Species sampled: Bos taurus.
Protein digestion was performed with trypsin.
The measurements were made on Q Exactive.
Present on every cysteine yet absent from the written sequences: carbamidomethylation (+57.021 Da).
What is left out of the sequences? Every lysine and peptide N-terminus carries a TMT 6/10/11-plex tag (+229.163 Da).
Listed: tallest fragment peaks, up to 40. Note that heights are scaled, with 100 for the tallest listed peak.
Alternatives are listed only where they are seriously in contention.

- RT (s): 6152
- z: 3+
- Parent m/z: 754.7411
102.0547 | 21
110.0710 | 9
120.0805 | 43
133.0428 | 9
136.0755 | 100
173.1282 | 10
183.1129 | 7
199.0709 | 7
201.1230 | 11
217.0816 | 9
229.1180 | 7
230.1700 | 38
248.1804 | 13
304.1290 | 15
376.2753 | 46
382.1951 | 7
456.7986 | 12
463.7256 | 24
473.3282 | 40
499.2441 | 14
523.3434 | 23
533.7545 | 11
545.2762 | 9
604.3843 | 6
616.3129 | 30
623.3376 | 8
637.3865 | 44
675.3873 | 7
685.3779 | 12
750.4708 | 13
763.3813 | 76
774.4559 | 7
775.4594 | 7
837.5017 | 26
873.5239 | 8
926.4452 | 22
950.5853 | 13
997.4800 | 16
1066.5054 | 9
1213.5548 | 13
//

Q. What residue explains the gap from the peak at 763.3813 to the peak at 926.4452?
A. Observed difference: 163.0639. Matching residue: tyrosine (Y). Residue mass: 163.0633.

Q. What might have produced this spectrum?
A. DAEAFYASEVLSINFK
Certainty: 0.99

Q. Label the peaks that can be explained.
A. 376.2753 = y1 | 523.3434 = y2 | 637.3865 = y3 | 750.4708 = y4 | 837.5017 = y5 | 950.5853 = y6 | 545.2762 = b3 | 616.3129 = b4 | 763.3813 = b5 | 926.4452 = b6 | 997.4800 = b7 | 1213.5548 = b9 | 1066.5054 = b8-H2O | 173.1282 = LS-CO internal | 183.1129 = LS-H2O internal | 199.0709 = SE-H2O internal | 201.1230 = LS internal | 217.0816 = SE internal | 229.1180 = EV internal | 102.0547 = Imm-E | 120.0805 = Imm-F | 136.0755 = Imm-Y | 230.1700 = tag ion

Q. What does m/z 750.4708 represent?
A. Peak at m/z 750.4708, assigned y4: the last 4 residues (INFK), charge 1+.

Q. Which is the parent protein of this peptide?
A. Endopin 2C (Q32T06), residues 150 to 165.

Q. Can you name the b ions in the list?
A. b3, b4, b5, b6, b7 and b9.